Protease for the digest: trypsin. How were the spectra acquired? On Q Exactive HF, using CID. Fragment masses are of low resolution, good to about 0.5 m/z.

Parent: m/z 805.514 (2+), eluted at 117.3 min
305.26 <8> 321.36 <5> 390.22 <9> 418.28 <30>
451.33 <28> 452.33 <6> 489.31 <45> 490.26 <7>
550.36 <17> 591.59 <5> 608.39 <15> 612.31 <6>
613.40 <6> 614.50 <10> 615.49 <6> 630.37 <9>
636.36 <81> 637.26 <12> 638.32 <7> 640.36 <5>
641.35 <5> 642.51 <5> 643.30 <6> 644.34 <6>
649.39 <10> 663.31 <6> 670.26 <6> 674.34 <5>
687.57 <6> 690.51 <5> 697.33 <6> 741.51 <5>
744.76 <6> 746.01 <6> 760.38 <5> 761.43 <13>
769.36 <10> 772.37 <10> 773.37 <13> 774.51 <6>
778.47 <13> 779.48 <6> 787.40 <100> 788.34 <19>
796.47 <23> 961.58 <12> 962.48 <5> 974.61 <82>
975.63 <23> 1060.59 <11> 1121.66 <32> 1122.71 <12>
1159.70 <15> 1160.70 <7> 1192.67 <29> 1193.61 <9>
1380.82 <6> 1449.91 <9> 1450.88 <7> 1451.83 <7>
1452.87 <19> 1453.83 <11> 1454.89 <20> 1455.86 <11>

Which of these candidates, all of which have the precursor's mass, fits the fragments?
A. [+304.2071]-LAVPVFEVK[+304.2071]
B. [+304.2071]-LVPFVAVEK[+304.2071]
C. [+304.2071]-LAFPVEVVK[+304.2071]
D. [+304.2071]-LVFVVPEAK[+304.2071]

[+304.2071]-LAFPVEVVK[+304.2071], candidate C. The b and y ions that match come to 8 for A, 6 for B, 14 for C and 4 for D.

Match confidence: 0.99
Explained peaks: 974.61 is y6 | 636.36 is b3 | 489.31 is b2 | 1121.66 is y7 | 418.28 is b1 | 1192.67 is y8 | 451.33 is y1 | 975.63 is y6 isotope | 796.47 is precursor-H2O++ | 550.36 is y2 | 1159.70 is b8 | 608.39 is a3 | 778.47 is y4 | 761.43 is y4-NH3 | 1122.71 is y7 isotope | 637.26 is b3 isotope | 961.58 is b6 | 1060.59 is b7 | 649.39 is y3 | 1193.61 is y8 isotope | 390.22 is a1 or y4++ | 1160.70 is b8 isotope | 490.26 is b2 isotope | 452.33 is y1 isotope | 779.48 is y4 isotope | 962.48 is b6 isotope | 760.38 is y4-H2O